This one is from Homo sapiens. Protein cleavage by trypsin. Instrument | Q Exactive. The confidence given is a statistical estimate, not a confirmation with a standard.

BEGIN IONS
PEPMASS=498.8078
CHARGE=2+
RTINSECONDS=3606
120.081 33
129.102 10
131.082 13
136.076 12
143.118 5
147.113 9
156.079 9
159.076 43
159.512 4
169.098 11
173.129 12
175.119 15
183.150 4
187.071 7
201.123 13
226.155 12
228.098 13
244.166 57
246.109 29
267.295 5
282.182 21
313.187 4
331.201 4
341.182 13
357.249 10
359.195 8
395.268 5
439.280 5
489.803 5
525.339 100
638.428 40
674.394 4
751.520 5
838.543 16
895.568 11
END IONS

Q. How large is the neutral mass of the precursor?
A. 995.601 Da; that is (m/z − 1.00728) times 2.

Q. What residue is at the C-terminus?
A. Lysine, written K.

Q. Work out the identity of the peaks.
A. {"147.113": "y1 +K", "244.166": "y2 +P", "357.249": "y3 +L", "525.339": "y5 +PA", "638.428": "y6 +L", "751.520": "y7 +L", "838.543": "y8 +S", "895.568": "y9 +G", "159.076": "b2 +TG", "246.109": "b3 +S", "359.195": "b4 +L", "129.102": "y1-H2O", "226.155": "y2-H2O", "439.280": "y9-H2O^2", "228.098": "b3-H2O", "341.182": "b4-H2O", "131.082": "a2", "331.201": "a4", "489.803": "precursor-H2O^2", "169.098": "internal-PA", "173.129": "internal-SL-CO", "201.123": "internal-SL", "282.182": "internal-LPA", "395.268": "internal-LLPA"}

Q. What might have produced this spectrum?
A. TGSLLPALPK, 0.99

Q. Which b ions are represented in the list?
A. b2, b3 and b4.

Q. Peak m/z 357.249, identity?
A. Assignment for m/z 357.249: y3, i.e. the last 3 residues (LPK), charge 1+.

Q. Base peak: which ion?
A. The peak at m/z 525.339 belongs to y5, i.e. the last 5 residues (PALPK), charge 1+.

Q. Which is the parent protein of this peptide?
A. Low-density lipoprotein receptor-related protein 2 (LRP2, P98164), residues 4451 to 4460.